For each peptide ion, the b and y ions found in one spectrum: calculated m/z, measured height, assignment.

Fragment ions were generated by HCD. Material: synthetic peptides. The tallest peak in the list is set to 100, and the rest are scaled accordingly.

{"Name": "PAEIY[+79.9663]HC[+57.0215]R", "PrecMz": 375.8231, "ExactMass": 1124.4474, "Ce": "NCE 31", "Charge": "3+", "x": [169.097, 175.119, 236.608, 298.140, 335.150, 358.123, 411.224, 414.665, 472.209, 479.186, 514.705, 715.238, 828.322, 957.365], "intensity": [13, 26, 21, 18, 70, 47, 4, 61, 73, 16, 40, 100, 56, 2], "annotation": ["b2", "y1", "y3++", "b3", "y2", "y4++", "b4", "y5++", "y3", "y6++", "y7++", "y4", "y5", "y6"]}

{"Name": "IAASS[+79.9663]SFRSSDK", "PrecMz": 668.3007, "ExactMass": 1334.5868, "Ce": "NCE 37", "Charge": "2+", "x": [147.113, 185.128, 256.166, 262.140, 343.198, 349.172, 413.706, 436.204, 576.240, 592.305, 611.759, 739.373, 826.405, 993.404, 1151.473], "intensity": [19, 100, 15, 6, 2, 4, 4, 8, 3, 8, 7, 11, 27, 3, 4], "annotation": ["y1", "b2", "b3", "y2", "b4", "y3", "y7++", "y4", "y10++", "y5", "y11++", "y6", "y7", "y8", "y10"]}

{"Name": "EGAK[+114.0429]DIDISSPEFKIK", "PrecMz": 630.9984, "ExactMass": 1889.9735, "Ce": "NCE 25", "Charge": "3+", "x": [147.113, 187.071, 258.108, 260.197, 381.231, 388.292, 422.196, 424.747, 468.263, 478.738, 500.246, 522.254, 524.805, 535.360, 565.770, 582.319, 615.273, 638.861, 664.403, 696.374, 728.357, 761.456, 816.399, 817.443, 843.384, 848.488, 852.962, 872.941, 881.473, 935.520, 956.468, 1043.500, 1048.604, 1130.532, 1163.631], "intensity": [8, 3, 1, 4, 62, 5, 6, 30, 22, 5, 4, 3, 24, 11, 1, 8, 2, 7, 9, 14, 6, 100, 1, 7, 41, 42, 5, 2, 4, 66, 8, 3, 5, 3, 4], "annotation": ["y1", "b2", "b3", "y2", "y6++", "y3", "b7++", "y7++", "y8++", "b8++", "b4", "b9++", "y9++", "y4", "b10++", "y10++", "b5", "y11++", "y5", "y12++", "b6", "y6", "b14++", "y13++", "b7", "y7", "y14++", "b15++", "y15++", "y8", "b8", "b9", "y9", "b10", "y10"]}

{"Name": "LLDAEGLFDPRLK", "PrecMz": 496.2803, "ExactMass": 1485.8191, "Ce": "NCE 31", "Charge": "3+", "x": [147.113, 227.175, 257.179, 260.197, 342.202, 388.227, 444.769, 473.279, 513.351, 537.801, 573.319, 599.304, 628.378, 630.833, 687.375, 775.446, 888.530, 945.552, 1074.594], "intensity": [2, 17, 13, 1, 5, 4, 2, 14, 100, 13, 15, 3, 8, 52, 17, 17, 4, 13, 3], "annotation": ["y1", "b2", "y4++", "y2", "b3", "y6++", "y7++", "y8++", "y4", "y9++", "y10++", "b6", "y5", "y11++", "y12++", "y6", "y7", "y8", "y9"]}

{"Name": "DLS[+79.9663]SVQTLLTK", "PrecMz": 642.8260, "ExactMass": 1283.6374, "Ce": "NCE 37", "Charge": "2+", "x": [147.113, 229.118, 248.160, 361.245, 396.117, 474.329, 575.376, 703.435, 802.503, 889.535], "intensity": [79, 100, 97, 57, 11, 26, 61, 90, 44, 26], "annotation": ["y1", "b2", "y2", "y3", "b3", "y4", "y5", "y6", "y7", "y8"]}

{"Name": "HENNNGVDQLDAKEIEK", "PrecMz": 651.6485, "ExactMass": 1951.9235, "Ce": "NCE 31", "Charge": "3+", "x": [147.113, 267.109, 276.155, 305.122, 333.633, 359.211, 381.152, 383.167, 389.239, 416.724, 440.681, 473.266, 495.195, 518.282, 537.295, 561.252, 594.809, 609.238, 644.343, 646.377, 666.259, 672.854, 717.414, 729.875, 765.327, 782.853, 832.441, 839.395, 843.918, 880.354, 903.916, 908.440, 945.525, 1008.413, 1073.584, 1121.497, 1188.611, 1236.524, 1307.561], "intensity": [29, 28, 16, 27, 60, 16, 6, 13, 13, 10, 9, 13, 20, 18, 9, 3, 23, 17, 2, 7, 100, 6, 33, 3, 59, 21, 92, 8, 21, 47, 11, 16, 47, 35, 16, 6, 44, 8, 6], "annotation": ["y1", "b2", "y2", "b5++", "b6++", "y6++", "b3", "b7++", "y3", "y7++", "b8++", "y8++", "b4", "y4", "y9++", "b10++", "y10++", "b5", "y11++", "y5", "b6", "y12++", "y6", "y13++", "b7", "b14++", "y7", "b15++", "y15++", "b8", "b16++", "y16++", "y8", "b9", "y9", "b10", "y10", "b11", "b12"]}

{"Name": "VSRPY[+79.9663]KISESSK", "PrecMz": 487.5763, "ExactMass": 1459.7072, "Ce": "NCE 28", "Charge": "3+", "x": [147.113, 187.108, 234.145, 321.177, 325.671, 343.209, 389.719, 406.197, 440.262, 450.219, 462.739, 506.255, 537.251, 559.760, 570.776, 614.292, 637.811, 650.336, 657.808, 681.327, 683.291, 778.430, 811.386, 924.470, 1118.513], "intensity": [17, 5, 9, 22, 8, 25, 1, 27, 1, 14, 43, 9, 100, 22, 10, 6, 11, 37, 10, 97, 16, 3, 44, 3, 6], "annotation": ["y1", "b2", "y2", "y3", "y6++", "b3", "y7++", "b6++", "b4", "y4", "b7++", "b8++", "y5", "y9++", "b9++", "b10++", "y10++", "y6", "b11++", "y11++", "b5", "y7", "b6", "b7", "y9"]}

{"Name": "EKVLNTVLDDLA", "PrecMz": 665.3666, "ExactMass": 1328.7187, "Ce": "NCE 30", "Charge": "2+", "x": [203.139, 258.145, 357.213, 470.297, 546.277, 564.301, 584.340, 685.388, 784.456, 897.540, 1012.567, 1127.594], "intensity": [20, 5, 9, 11, 8, 9, 6, 9, 27, 10, 11, 100], "annotation": ["y2", "b2", "b3", "b4", "y5", "b10++", "b5", "b6", "b7", "b8", "b9", "b10"]}

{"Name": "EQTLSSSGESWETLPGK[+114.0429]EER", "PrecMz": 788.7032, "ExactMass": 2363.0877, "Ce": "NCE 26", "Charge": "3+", "x": [175.119, 258.108, 304.162, 359.156, 415.212, 433.204, 471.754, 472.240, 559.272, 679.839, 723.355, 732.363, 816.387, 829.416, 859.903, 903.419, 919.400, 942.500, 946.935, 1003.477, 1006.432, 1043.548, 1054.000, 1172.591, 1358.670, 1445.702], "intensity": [2, 11, 3, 6, 18, 3, 3, 2, 1, 1, 1, 5, 3, 100, 5, 9, 2, 11, 19, 6, 2, 18, 8, 11, 5, 4], "annotation": ["y1", "b2", "y2", "b3", "y6++", "y3", "y7++", "b4", "b5", "y10++", "y11++", "y5", "y13++", "y6", "y14++", "y15++", "b9", "y7", "y16++", "y17++", "b10", "y8", "y18++", "y9", "y10", "y11"]}